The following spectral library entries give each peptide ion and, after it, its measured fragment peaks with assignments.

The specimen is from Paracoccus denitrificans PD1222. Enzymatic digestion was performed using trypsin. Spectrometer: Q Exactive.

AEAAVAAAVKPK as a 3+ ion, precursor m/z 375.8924
173.0923, 100 <a2>
129.1025, 67 <y1-H2O>
201.0871, 56 <b2>
102.0556, 46 <imm E>
86.0972, 41
684.4402, 40 <y7>
143.1181, 33
155.0816, 31
242.1500, 30 <int(AAV)>
143.0817, 28
613.4044, 28 <y6>
244.1660, 27 <y2>
171.1130, 27
84.0816, 26 <imm K-NH3>
313.1875, 24 <int(AAVA)>
542.3663, 22 <y5>
115.0870, 20
136.0760, 20
420.2095, 18
305.1829, 15
197.1288, 15
272.1241, 14 <b3>
372.2605, 14 <y3>
204.1345, 14
214.1190, 13 <int(AAA)>
285.1924, 12
147.1129, 12 <y1>
84.0451, 11 <imm E-H2O>
471.3295, 11 <y4>
110.0717, 10
228.1713, 9
226.1554, 8 <y2-H2O>
783.5136, 7 <y8>
130.0863, 6 <y1-NH3>
175.1192, 6
520.2381, 5
307.2076, 5 <y6++>
342.7237, 5 <y7++>
186.1243, 5
343.1649, 4 <b4>
Confidence: 0.99

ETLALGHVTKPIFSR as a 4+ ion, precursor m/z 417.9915
619.3567, 100 <y5>
157.1338, 88 <int(LA-CO)>
409.2197, 82 <y3>
129.1027, 69
140.0709, 66
195.0890, 48 <int(GH)>
571.3293, 46 <y10++>
310.1825, 44 <y5++>
848.5018, 42 <y7>
185.0928, 37
308.1685, 36
294.1566, 35 <int(GHV)>
185.1286, 34 <int(LA)>
522.3035, 34 <y4>
183.1494, 33 <int(PI-CO)>
260.1391, 32
288.1345, 31
187.1442, 30
175.1194, 30 <y1>
280.1657, 26
663.3888, 25 <y12++>
627.8723, 21 <y11++>
442.5973, 20 <y12+++>
381.2224, 19 <y10+++>
947.5693, 19 <y8>
213.0870, 19 <b2-H2O>
379.2088, 18 <int(ALGH)>
326.1708, 17 <b3-H2O>
407.2407, 15 <int(LGHV)>
167.0939, 15 <int(GH-CO)>
237.1351, 14 <int(HV)>
262.1520, 13 <y2>
474.2882, 13 <y8++>
167.0815, 12
185.1652, 12
747.4508, 12 <y6>
120.0813, 12 <imm F>
478.2797, 12
211.1449, 11 <int(PI)>
187.1084, 11
Confidence: 0.99

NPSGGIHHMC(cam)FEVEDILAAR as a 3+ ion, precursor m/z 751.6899
1071.5144, 100
318.1123, 91
787.4326, 84 <y7>
247.0750, 64
886.5007, 58 <y8>
1070.5153, 56
658.3895, 55 <y6>
543.3629, 52 <y5>
977.9683, 48 <y17++>
212.1034, 43 <b2>
1021.4850, 42 <y18++>
984.4822, 39
265.0823, 39
430.2777, 38 <y4>
175.1194, 35 <y1>
195.0767, 34 <b2-NH3>
1162.6195, 33 <y10>
1322.6431, 32 <y11>
1069.5126, 31
983.4801, 31
764.4058, 30
1015.5495, 28 <y9>
613.3486, 26
317.1935, 25 <y3>
776.4106, 24
320.1090, 24
1453.6847, 23 <y12>
795.8748, 21 <y13++>
184.1084, 20 <a2>
897.4491, 20
818.4039, 19
684.2856, 18 <b12++>
185.1648, 18
627.2637, 18
646.2476, 17
896.4592, 17
1184.5988, 17
395.2040, 17
466.2426, 17
982.4774, 17
Confidence: 0.99

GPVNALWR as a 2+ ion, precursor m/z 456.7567
155.0816, 100 <b2>
70.0660, 62 <imm P>
127.0868, 60 <a2>
659.3624, 56 <y5>
86.0972, 53 <imm L/I>
72.0817, 46 <imm V>
758.4333, 23 <y6>
175.1193, 21 <y1>
545.3203, 19 <y4>
169.1337, 17 <int(PV-CO)>
120.0811, 16
226.1546, 13 <a3>
187.1443, 12
474.2837, 12 <y3>
66.5622, 10
361.1985, 9 <y2>
235.1185, 9
254.1503, 9 <b3>
84.0452, 9
87.0557, 8 <imm N>
136.0761, 8
428.2464, 8 <y7++>
699.3586, 7
138.0547, 7
197.1288, 7 <int(PV)>
129.0662, 6
74.0609, 6
104.0534, 6
110.0719, 5
102.0555, 5
66.5583, 5
642.3364, 5 <y5-NH3>
344.1709, 5 <y2-NH3>
129.1026, 5
240.0972, 5
185.1648, 5
381.2256, 5
101.0715, 5
236.1397, 4 <b3-H2O>
88.0400, 4
Confidence: 0.99